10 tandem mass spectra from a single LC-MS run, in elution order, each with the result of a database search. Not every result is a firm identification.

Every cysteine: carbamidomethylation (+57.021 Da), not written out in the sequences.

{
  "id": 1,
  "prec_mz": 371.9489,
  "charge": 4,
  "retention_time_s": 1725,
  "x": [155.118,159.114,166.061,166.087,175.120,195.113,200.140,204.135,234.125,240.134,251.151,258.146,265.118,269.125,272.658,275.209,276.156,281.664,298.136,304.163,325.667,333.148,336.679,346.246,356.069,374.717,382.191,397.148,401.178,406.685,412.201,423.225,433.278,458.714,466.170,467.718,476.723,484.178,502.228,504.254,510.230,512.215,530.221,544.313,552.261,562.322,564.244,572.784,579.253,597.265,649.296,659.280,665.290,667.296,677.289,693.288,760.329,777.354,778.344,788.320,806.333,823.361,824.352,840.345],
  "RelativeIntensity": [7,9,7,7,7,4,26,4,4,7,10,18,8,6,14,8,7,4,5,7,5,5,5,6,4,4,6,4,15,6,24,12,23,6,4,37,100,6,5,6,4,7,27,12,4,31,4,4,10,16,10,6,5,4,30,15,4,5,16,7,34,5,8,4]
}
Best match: NIIHGSDSVESAKK [very strong, 99%]
Theoretical neutral mass: 1483.7631 Da; Error: +2.3 ppm; Intensity explained: 22%; Protein match: Nucleoside diphosphate kinase (100101186, Q1HPI5); Residues: 117-130; Observed mass: 1483.766 Da; Order taken from the database: N1-I3, G5-D7, S8-V9
Matched peaks: 275.21 y2 | 346.25 y3 | 433.28 y4 | 562.32 y5 | 281.66 y5 2+ | 374.72 y7 2+ | 504.25 y10 2+ | 572.78 y11 2+ | 382.19 y11 3+ | 544.31 y5-H2O | 272.66 y5-H2O 2+ | 423.23 y8-H2O 2+ | 200.14 a2 | 397.15 internal-HGSD

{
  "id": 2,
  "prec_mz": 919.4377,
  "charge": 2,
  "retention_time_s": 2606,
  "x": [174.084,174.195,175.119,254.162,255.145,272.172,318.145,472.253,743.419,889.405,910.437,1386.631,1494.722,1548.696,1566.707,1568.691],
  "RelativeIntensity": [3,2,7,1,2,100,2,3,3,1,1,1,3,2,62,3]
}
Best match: FSTVGGESGSADTVRDPR [weak, 60%]
Observed mass: 1836.861 Da
Matched peaks: 175.12 y1 | 272.17 y2 | 743.42 y6 | 1566.71 b16 | 254.16 y2-H2O | 255.15 y2-NH3 | 1386.63 y14-NH3 | 318.15 b3-H2O | 1548.70 b16-H2O | 910.44 precursor-H2O 2+ | 472.25 internal-DTVR

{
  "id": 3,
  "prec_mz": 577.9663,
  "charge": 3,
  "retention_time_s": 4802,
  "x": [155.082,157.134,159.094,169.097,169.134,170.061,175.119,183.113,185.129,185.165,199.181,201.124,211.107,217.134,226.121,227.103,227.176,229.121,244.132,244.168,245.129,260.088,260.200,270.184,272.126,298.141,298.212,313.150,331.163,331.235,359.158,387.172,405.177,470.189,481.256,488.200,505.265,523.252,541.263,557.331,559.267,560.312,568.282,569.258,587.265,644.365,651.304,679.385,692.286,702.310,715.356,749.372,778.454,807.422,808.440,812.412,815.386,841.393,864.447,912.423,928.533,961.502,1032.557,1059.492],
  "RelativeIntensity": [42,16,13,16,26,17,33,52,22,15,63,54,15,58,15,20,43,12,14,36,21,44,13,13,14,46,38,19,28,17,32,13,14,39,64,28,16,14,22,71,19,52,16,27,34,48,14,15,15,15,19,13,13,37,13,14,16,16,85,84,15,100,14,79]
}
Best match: EVSDGVIAPGYSPEALK [very strong, 99%]
Theoretical neutral mass: 1730.8727 Da; Error: +2.5 ppm; Intensity explained: 43%; Protein match: Bifunctional purine biosynthesis protein ATIC (A0A8R2HNV9); Residues: 334-350; Observed mass: 1730.877 Da; Order taken from the database: E1-V2, S3-G5, I7-A8, P13-E14, L16-K17
Matched peaks: 260.20 y2 | 331.24 y3 | 557.33 y5 | 644.37 y6 | 807.42 y7 | 864.45 y8 | 961.50 y9 | 481.26 y9 2+ | 229.12 b2 | 488.20 b5 | 587.27 b6 | 211.11 b2-H2O | 298.14 b3-H2O | 470.19 b5-H2O | 569.26 b6-H2O | 201.12 a2 | 226.12 internal-APG | 260.09 internal-SDG | 270.18 internal-GVI | 272.13 internal-DGV | 359.16 internal-VSDG | 405.18 internal-PGYS

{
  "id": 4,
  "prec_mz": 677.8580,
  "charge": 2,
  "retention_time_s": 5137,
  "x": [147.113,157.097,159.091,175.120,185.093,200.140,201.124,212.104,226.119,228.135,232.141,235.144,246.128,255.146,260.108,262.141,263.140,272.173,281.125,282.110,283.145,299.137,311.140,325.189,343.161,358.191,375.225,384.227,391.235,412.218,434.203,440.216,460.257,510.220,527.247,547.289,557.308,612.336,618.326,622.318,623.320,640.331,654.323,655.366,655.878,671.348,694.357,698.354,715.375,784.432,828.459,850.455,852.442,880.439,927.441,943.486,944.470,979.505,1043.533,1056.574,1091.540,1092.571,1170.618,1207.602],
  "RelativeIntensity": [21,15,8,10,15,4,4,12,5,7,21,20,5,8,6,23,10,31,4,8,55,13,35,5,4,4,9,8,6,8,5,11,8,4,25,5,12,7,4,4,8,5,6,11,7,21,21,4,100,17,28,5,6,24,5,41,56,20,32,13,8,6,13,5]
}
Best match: SPNLDIPALSDGR [strong, 90%]
Theoretical neutral mass: 1353.6888 Da; Error: +9.3 ppm; Intensity explained: 41%; Protein match: Fatty acid synthase (A0A8R2R2F9); Residues: 374-386; Observed mass: 1353.701 Da; Order taken from the database: S1-P2, S10-D11
Matched peaks: 175.12 y1 | 232.14 y2 | 434.20 y4 | 547.29 y5 | 618.33 y6 | 715.38 y7 | 358.19 y7 2+ | 828.46 y8 | 943.49 y9 | 1056.57 y10 | 1170.62 y11 | 185.09 b2 | 299.14 b3 | 412.22 b4 | 527.25 b5 | 640.33 b6 | 698.35 y7-NH3 | 281.13 b3-H2O | 282.11 b3-NH3 | 510.22 b5-NH3 | 622.32 b6-H2O | 157.10 a2 | 384.23 a4 | 612.34 a6 | 325.19 internal-PNL | 343.16 internal-NLD | 440.22 internal-PNLD

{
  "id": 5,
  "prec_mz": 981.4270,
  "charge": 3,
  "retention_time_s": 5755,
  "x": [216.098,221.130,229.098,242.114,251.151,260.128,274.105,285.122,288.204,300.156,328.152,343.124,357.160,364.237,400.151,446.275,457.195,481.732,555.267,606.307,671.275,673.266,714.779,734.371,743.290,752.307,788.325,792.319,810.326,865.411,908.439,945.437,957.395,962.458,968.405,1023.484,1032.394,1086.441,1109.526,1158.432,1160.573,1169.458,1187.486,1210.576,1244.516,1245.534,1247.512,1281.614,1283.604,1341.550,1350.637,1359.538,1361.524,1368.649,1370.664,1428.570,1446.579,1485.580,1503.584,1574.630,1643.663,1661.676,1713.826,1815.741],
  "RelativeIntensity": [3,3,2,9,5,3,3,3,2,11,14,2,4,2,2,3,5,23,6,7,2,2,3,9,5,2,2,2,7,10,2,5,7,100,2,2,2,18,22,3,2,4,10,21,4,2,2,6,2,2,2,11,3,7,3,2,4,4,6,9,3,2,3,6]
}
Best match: (+42.01)-GDIEDTHFETGDSGASATFPMQCSALR [very strong, 99%]
Theoretical neutral mass: 2941.2495 Da; Error: +3.3 ppm; Intensity explained: 85%; Protein match: Eukaryotic translation initiation factor 5A (eIF5A, Q4F863); Residues: 2-28; Observed mass: 2941.259 Da; Order taken from the database: G1-I3, D5-T6, S24-A25, L26-R27
Matched peaks: 288.20 y2 | 446.28 y4 | 606.31 y5 | 734.37 y6 | 865.41 y7 | 962.46 y8 | 481.73 y8 2+ | 1109.53 y9 | 555.27 y9 2+ | 1210.58 y10 | 1281.61 y11 | 1368.65 y12 | 328.15 b3 | 457.20 b4 | 673.27 b6 | 810.33 b7 | 957.40 b8 | 1086.44 b9 | 1187.49 b10 | 1244.52 b11 | 1359.54 b12 | 1446.58 b13 | 1503.58 b14 | 752.31 b14 2+ | 1574.63 b15 | 1661.68 b16 | 945.44 y8-NH3 | 1350.64 y12-H2O | 792.32 b7-H2O | 671.28 b12-H2O 2+ | 1428.57 b13-H2O | 714.78 b13-H2O 2+ | 1485.58 b14-H2O | 743.29 b14-H2O 2+ | 1643.66 b16-H2O | 1815.74 b18-H2O | 300.16 a3 | 216.10 internal-SGA | 274.11 internal-TGD | 357.16 internal-PMQ

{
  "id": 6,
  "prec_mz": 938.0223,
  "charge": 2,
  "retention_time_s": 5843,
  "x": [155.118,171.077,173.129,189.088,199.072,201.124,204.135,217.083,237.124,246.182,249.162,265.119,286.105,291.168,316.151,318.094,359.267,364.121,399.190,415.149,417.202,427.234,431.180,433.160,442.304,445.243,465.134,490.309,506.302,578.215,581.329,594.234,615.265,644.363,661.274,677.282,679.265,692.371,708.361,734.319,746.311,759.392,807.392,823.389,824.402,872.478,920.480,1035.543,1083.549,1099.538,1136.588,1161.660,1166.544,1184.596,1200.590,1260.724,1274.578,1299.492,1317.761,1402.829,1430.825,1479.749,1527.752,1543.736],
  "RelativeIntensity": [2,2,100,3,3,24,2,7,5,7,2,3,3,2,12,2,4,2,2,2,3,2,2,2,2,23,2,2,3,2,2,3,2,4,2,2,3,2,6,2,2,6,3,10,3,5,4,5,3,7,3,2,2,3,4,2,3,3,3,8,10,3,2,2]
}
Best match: RPPQPEVILMVGLPGSGK [strong, 90%]
Theoretical neutral mass: 1874.0448 Da; Error: -7.9 ppm; Intensity explained: 15%; Protein match: Uncharacterized protein (A0A8R1WHV7); Residues: 707-724; Observed mass: 1874.030 Da; Order taken from the database: R1-M10, G12-L13, P14-G15, G17-K18
Matched peaks: 204.14 y2 | 291.17 y3 | 445.24 y5 | 1161.66 b10 | 581.33 b10 2+ | 1260.72 b11 | 1430.83 b13 | 427.23 y5-H2O | 1402.83 a13
Probable co-eluting peptide: TVDTSEMVM(+15.99)M(+15.99)KDDLTYLDSDMLVK, charge 3, m/z 938.09; its peaks: 201.12 b2 | 246.18 y2 | 316.15 b3 | 359.27 y3 | 417.20 b4 | 490.31 y4 | 692.37 y6 | 807.39 y7 | 920.48 y8 | 1083.55 y9 | 1184.60 y10

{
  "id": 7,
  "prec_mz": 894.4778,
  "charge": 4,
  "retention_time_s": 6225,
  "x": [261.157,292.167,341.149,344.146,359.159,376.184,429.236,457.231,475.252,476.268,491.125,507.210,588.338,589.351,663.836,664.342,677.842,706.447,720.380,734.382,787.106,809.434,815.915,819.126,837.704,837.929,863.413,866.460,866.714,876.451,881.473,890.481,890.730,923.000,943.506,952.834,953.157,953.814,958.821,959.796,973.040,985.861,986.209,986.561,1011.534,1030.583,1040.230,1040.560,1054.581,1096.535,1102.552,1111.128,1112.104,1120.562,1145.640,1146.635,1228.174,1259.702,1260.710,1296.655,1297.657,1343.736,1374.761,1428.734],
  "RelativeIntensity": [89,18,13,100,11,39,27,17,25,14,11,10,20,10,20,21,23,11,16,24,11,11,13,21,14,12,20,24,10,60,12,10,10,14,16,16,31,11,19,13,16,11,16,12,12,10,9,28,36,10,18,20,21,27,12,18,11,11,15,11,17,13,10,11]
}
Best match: LDDIYKDKEPHLYTLIVRPDNTFSILVDNK [strong, 90%]
Theoretical neutral mass: 3573.8719 Da; Error: +2.8 ppm; Intensity explained: 56%; Protein match: Calnexin (A0A8R1WHT7); Residues: 216-245; Observed mass: 3573.882 Da; Order taken from the database: L1-D3, K6-D7, K8-E9, P10-H11, T14-I16, V17-S24, N29-K30
Matched peaks: 261.16 y2 | 376.18 y3 | 475.25 y4 | 588.34 y5 | 809.43 y14 2+ | 973.04 y17 2+ | 1054.58 y18 2+ | 1111.13 y19 2+ | 1228.17 y21 2+ | 819.13 y21 3+ | 985.86 y25 3+ | 1040.23 y26 3+ | 344.15 b3 | 457.23 b4 | 863.41 b7 | 1120.56 b9 | 677.84 b11 2+ | 734.38 b12 2+ | 815.92 b13 2+ | 958.82 b24 3+ | 359.16 y3-NH3 | 1102.55 b9-H2O | 1146.64 b19-H2O 2+ | 1428.73 b24-H2O 2+ | 429.24 a4 | 292.17 internal-YK | 507.21 internal-DDIY | 1040.56 y26 3+ iso1

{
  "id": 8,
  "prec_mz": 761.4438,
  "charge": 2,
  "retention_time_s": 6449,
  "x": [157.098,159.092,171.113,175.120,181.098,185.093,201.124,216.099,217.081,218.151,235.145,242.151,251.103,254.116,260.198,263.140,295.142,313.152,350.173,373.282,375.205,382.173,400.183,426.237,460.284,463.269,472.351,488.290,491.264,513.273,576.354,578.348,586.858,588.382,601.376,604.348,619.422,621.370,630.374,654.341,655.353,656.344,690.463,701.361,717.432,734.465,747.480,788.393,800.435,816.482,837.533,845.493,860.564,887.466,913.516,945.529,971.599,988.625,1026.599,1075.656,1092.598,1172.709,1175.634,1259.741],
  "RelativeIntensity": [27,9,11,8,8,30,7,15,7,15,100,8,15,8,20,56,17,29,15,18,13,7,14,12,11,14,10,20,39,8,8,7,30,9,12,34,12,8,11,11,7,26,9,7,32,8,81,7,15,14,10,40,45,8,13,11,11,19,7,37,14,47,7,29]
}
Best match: VYSPSQIGAFVLIK [strong, 90%]
Theoretical neutral mass: 1520.8603 Da; Error: +8.4 ppm; Intensity explained: 62%; Protein match: Heat shock protein 70-5 (101742213, I6XKQ0); Residues: 167-180; Observed mass: 1520.873 Da; Order taken from the database: V1-Y2, I13-K14
Matched peaks: 260.20 y2 | 373.28 y3 | 472.35 y4 | 619.42 y5 | 690.46 y6 | 747.48 y7 | 860.56 y8 | 988.63 y9 | 1075.66 y10 | 1172.71 y11 | 586.86 y11 2+ | 1259.74 y12 | 630.37 y12 2+ | 263.14 b2 | 350.17 b3 | 971.60 y9-NH3 | 578.35 y11-NH3 2+ | 621.37 y12-H2O 2+ | 235.15 a2 | 157.10 internal-SP-CO | 171.11 internal-IG | 185.09 internal-SP | 216.10 internal-SQ | 242.15 internal-QI | 251.10 internal-YS | 295.14 internal-PSQ-H2O | 313.15 internal-PSQ | 375.21 internal-GAFV | 400.18 internal-SPSQ | 426.24 internal-PSQI

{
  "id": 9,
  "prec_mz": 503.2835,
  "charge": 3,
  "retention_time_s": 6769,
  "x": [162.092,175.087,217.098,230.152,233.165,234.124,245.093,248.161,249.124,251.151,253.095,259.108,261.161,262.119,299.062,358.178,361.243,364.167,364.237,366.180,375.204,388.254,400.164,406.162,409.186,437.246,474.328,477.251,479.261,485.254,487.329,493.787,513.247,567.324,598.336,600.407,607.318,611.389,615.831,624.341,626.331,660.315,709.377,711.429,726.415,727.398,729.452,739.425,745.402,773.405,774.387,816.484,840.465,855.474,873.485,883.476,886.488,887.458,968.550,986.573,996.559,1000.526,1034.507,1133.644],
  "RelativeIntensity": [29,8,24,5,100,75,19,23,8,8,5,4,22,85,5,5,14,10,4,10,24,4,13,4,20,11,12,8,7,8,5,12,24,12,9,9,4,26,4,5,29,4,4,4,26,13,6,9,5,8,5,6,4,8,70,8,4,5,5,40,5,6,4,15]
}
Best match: IFNFLFDHLLTK [very strong, 99%]
Theoretical neutral mass: 1506.8235 Da; Error: +3.4 ppm; Intensity explained: 71%; Protein match: Uncharacterized protein (A0A8R2AM72); Residues: 482-493; Observed mass: 1506.829 Da; Order taken from the database: I1-F2, T11-K12
Matched peaks: 248.16 y2 | 361.24 y3 | 474.33 y4 | 611.39 y5 | 726.42 y6 | 873.49 y7 | 437.25 y7 2+ | 986.57 y8 | 493.79 y8 2+ | 1133.64 y9 | 567.32 y9 2+ | 624.34 y10 2+ | 261.16 b2 | 375.20 b3 | 1034.51 b8 | 230.15 y2-H2O | 855.47 y7-H2O | 968.55 y8-H2O | 615.83 y10-NH3 2+ | 358.18 b3-NH3 | 233.17 a2 | 234.12 internal-FN-CO | 251.15 internal-HL | 253.10 internal-DH | 262.12 internal-FN | 364.24 internal-HLL | 366.18 internal-DHL | 400.16 internal-FDH | 409.19 internal-FNF | 479.26 internal-DHLL | 513.25 internal-LFDH

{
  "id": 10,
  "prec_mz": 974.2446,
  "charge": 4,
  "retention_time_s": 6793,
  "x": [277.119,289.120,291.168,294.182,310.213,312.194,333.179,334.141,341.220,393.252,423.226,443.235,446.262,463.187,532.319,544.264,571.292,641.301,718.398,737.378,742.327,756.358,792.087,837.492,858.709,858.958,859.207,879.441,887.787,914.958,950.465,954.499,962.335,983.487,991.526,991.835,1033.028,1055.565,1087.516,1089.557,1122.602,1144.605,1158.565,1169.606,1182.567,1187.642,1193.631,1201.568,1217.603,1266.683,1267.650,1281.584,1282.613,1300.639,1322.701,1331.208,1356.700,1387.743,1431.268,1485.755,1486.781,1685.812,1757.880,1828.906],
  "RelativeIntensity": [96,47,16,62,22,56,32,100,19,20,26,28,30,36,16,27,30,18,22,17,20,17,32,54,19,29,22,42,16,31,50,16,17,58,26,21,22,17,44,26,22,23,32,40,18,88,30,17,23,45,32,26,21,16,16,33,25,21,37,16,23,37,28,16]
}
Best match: DAFEPTLMQSLEGTPVLVHAGPFANIAHGCSSILADK [strong, 90%]
Theoretical neutral mass: 3892.9128 Da; Error: +9.4 ppm; Intensity explained: 57%; Observed mass: 3892.949 Da; Order taken from the database: D1-F3, P5-Q9, G13-T14, P15-V16, G21-I26, G29-I33, A35-K37
Matched peaks: 333.18 y3 | 446.26 y4 | 950.47 y9 | 1087.52 y10 | 544.26 y10 2+ | 1158.57 y11 | 1757.88 y17 | 879.44 y17 2+ | 1828.91 y18 | 914.96 y18 2+ | 983.49 y19 2+ | 1033.03 y20 2+ | 1089.56 y21 2+ | 1187.64 y23 2+ | 792.09 y23 3+ | 1266.68 y25 2+ | 1331.21 y26 2+ | 887.79 y26 3+ | 1387.74 y27 2+ | 1431.27 y28 2+ | 954.50 y28 3+ | 1144.61 y33 3+ | 334.14 b3 | 463.19 b4 | 1486.78 y29-NH3 2+ | 756.36 b7-H2O | 294.18 internal-PTL-H2O | 310.21 internal-PVL | 312.19 internal-PTL | 443.24 internal-PTLM | 571.29 internal-PTLMQ

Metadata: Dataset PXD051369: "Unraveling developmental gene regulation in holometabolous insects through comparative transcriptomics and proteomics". Organism(s): Bombyx mori. Sample details: material: whole animal; time: pupa, day 3 post-pupation; stage: pupa. Cleaved with trypsin. Note that the data were acquired on Orbitrap Exploris 480 with HCD fragmentation.